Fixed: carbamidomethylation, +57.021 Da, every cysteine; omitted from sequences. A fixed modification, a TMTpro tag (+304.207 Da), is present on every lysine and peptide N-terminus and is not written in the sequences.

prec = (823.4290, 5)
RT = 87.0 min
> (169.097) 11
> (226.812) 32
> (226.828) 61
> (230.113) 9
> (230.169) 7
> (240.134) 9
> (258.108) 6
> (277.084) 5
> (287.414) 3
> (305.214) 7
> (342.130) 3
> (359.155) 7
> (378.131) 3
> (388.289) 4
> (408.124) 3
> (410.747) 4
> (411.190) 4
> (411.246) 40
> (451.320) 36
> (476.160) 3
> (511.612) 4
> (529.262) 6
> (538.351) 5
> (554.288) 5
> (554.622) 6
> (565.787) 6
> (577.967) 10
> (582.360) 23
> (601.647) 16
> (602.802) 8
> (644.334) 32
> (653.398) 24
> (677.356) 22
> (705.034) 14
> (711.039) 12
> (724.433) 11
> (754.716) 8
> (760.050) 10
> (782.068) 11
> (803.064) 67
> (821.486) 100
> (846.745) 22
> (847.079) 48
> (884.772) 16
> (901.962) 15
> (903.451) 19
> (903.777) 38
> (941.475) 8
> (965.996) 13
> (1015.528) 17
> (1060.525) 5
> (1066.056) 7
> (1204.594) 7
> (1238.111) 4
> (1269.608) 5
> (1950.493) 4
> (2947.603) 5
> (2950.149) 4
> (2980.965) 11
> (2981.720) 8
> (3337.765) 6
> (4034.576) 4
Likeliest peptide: AGGDHGNKGEEAAQVTMEM[Oxidation]IGLTQEIPAAMK
Confidence: possible
Close rivals: AGGDHGNKGEEAAQVTM[Oxidation]EMIGLTQEIPAAMK (possible)
Protein: 6,7-dimethyl-8-ribityllumazine synthase (ribH, P61720) | Residues: 116-146 | Organism: Bdellovibrio bacteriovorus | Neutral mass: 4112.109 Da
Annotated peaks, assuming the first: y5 = 821.486, b19^3 13C = 847.079, y5^2 = 411.246, y1 = 451.320, b14^3 = 644.334, y3 = 653.398, y2 = 582.360, b15^3 = 677.356, b19^3 = 846.745, b21^3 = 903.451, b15^2 = 1015.528, b13^3 = 601.647, b13^2 = 901.962, b14^2 = 965.996, b16^3 = 711.039, y4 = 724.433, int(PA) = 169.097, b12^3 = 577.967, int(TQ) = 230.113, int(PAA) = 240.134, b17^3 = 754.716, int(TQE) = 359.155, intact tag = 305.214, b16^2 = 1066.056, b11^3 13C = 554.622, int(QE) = 258.108, b19^2 = 1269.608, b11^3 = 554.288, b25^3 = 1060.525, int(EM[Oxidation]) = 277.084, int(MEM[Oxidation]) = 408.124

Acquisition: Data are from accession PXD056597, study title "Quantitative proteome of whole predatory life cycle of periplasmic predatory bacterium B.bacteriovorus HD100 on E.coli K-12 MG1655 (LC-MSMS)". The sample was obtained from Bdellovibrio bacteriovorus HD100. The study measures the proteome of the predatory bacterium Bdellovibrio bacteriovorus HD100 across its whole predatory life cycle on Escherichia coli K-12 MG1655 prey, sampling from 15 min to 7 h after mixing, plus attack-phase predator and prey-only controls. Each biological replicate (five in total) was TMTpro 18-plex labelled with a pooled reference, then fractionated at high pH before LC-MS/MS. Sample conditions: strain: HD100 and K-12 MG1655; material: cell pellet; genotype: wild type; medium: Ca/HEPES buffer. Digestion was done with trypsin. Source instrument: Orbitrap Fusion Lumos.